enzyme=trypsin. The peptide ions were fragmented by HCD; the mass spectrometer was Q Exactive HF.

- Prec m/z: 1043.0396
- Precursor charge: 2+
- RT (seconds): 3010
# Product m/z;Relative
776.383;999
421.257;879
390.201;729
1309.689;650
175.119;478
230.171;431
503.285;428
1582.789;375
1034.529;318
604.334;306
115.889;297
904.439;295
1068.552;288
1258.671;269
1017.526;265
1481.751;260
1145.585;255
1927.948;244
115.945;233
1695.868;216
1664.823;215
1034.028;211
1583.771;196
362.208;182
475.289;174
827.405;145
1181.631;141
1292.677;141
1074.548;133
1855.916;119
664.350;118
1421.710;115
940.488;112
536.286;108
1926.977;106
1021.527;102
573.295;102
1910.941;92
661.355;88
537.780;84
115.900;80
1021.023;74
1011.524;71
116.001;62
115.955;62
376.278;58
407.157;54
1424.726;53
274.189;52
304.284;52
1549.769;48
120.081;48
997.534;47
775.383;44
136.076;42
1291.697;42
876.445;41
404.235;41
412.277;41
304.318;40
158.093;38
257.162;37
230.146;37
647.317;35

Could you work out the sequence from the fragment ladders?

The precursor at m/z 1043.0396, charge 2+, has a neutral mass of 2084.065 Da.

The y series is read from the C-terminus and starts from water plus a proton (19.018):
y1 175.119: +156.101 = R
y2 274.189: +99.070 = V
y3 421.257: +147.068 = F
y4 536.286: +115.029 = D
y5 664.350: +128.064 = Q
y6 827.405: +163.055 = Y
y7 940.488: +113.083 = L/I
y8 1011.524: +71.036 = A
y9 1068.552: +57.028 = G
y10 1181.631: +113.079 = L/I
y11 1309.689: +128.058 = Q
y12 1424.726: +115.037 = D
y13 1481.751: +57.025 = G
y14 1582.789: +101.038 = T
y15 1695.868: +113.079 = L/I
Mass difference, last y ion to MH+: 389.20 = C(+57.02) with the terminal +229.16

The b series goes from the N-terminus, and its starting value is a proton (1.007):
b1 390.201: +389.194 = C(+57.02) with the terminal +229.16
b2 503.285: +113.084 = L/I
b3 604.334: +101.049 = T
b4 661.355: +57.021 = G
b5 776.383: +115.028 = D
b6 904.439: +128.056 = Q
b7 1017.526: +113.087 = L/I
b8 1074.548: +57.022 = G
b9 1145.585: +71.037 = A
b10 1258.671: +113.086 = L/I
b ion 1664.823: +406.152 = a gap that this step does not resolve
b ion 1910.941: +246.118 = tentatively F + V, or M(+15.99) + V, order unknown
Final b -> MH+ less water: 156.12 = R

The peptide comes out as (tmt)-C(cam)ITGDQLGALYQDFVR, calculated mass 2084.056 Da. Note that the steps do not separate L from I.

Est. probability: 99%
Explained peaks: 120.081 [immonium F] | 136.076 [immonium Y] | 158.093 [y1-NH3] | 175.119 [y1] | 230.171 [tag ion] | 257.162 [y2-NH3] | 274.189 [y2] | 362.208 [a1] | 390.201 [b1] | 404.235 [y3-NH3] | 407.157 [int(YQD)] | 421.257 [y3] | 475.289 [a2] | 503.285 [b2] | 536.286 [y4] | 604.334 [b3] | 647.317 [y5-NH3] | 661.355 [b4] | 664.350 [y5] | 776.383 [b5] | 827.405 [y6] | 876.445 [a6] | 904.439 [b6] | 940.488 [y7] | 1011.524 [y8] | 1017.526 [b7] | 1034.028 [parent-H2O++] | 1034.529 [parent-NH3++] | 1068.552 [y9] | 1074.548 [b8] | 1145.585 [b9] | 1181.631 [y10] | 1258.671 [b10] | 1291.697 [y11-H2O] | 1292.677 [y11-NH3] | 1309.689 [y11] | 1421.710 [b11] | 1424.726 [y12] | 1481.751 [y13] | 1549.769 [b12] | 1582.789 [y14] | 1664.823 [b13] | 1695.868 [y15] | 1910.941 [b15]